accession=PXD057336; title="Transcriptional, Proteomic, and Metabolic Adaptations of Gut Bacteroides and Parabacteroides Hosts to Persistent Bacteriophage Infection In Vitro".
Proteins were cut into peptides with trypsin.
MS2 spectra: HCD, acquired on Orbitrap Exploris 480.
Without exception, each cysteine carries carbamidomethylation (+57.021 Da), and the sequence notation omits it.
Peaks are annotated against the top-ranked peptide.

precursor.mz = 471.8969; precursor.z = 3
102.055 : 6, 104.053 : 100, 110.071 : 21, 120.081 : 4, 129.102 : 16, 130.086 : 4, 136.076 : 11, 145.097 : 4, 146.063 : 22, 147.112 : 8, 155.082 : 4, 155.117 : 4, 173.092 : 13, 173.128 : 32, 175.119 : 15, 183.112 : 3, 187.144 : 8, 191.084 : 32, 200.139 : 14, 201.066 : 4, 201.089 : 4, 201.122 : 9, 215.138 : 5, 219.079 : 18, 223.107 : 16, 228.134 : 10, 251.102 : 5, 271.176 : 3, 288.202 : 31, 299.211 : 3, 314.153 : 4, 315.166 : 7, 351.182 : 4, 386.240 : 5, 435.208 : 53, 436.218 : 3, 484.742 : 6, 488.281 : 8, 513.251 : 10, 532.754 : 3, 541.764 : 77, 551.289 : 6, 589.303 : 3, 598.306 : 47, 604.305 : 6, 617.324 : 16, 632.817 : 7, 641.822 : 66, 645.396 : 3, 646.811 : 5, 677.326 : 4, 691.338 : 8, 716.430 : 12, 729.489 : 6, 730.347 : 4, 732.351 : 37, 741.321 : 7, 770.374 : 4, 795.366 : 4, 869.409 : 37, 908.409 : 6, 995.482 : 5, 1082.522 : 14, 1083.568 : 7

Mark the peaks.
y1 +R (175.119); y2 +I (288.202); y4 +AE (488.281); y5 +E (617.324); y6 +D (732.351); y7 +H (869.409); y7^2+ (435.208); y8^2+ +V (484.742); y9^2+ +G (513.251); y10 +G (1082.522); y10^2+ (541.764); y11^2+ +L (598.306); y12^2+ +S (641.822); b2 +MS (219.079); y2-NH3 (271.176); y10-H2O^2+ (532.754); y11-H2O^2+ (589.303); y12-H2O^2+ (632.817); b2-H2O (201.066); b3-H2O (314.153); a2 (191.084); internal SL-CO (173.128); internal SL-H2O (183.112); internal SL (201.122); internal LGG (228.134); internal SLGG (315.166); immonium E (102.055); immonium M (104.053); immonium H (110.071)

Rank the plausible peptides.
MSLGGVHDEAEIR (prob. 0.99)

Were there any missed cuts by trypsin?
Zero missed sites.